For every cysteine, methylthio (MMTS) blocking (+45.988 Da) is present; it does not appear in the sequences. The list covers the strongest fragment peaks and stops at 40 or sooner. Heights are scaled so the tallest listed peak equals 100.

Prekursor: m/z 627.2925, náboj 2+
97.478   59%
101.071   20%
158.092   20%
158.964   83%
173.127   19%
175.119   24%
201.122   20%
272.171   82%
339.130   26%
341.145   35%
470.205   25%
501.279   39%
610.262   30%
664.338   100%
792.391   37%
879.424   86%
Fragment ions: 175.12 (y1), 272.17 (y2), 501.28 (y4), 664.34 (y5), 792.39 (y6), 879.42 (y7), 158.09 (y1-NH3), 101.07 (Imm-Q)
Call: EGSTSQYTQPR
Est. probability: 99%
Alternatives: n/a
Matched intensity: 58% | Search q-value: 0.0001 | Source protein: Negative regulator of sporulation MDS3 (MDS3, P53094) | Residues: 946-956 | Protein's organism: Saccharomyces cerevisiae | Neutral mass: 1252.570 Da

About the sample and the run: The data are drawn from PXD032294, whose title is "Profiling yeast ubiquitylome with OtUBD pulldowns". Species: Saccharomyces cerevisiae. The sample: material: whole cell lysate, affinity pulldown eluate; medium: YPD; time: mid-exponential phase. Proteolysis: trypsin. MS used: Q Exactive.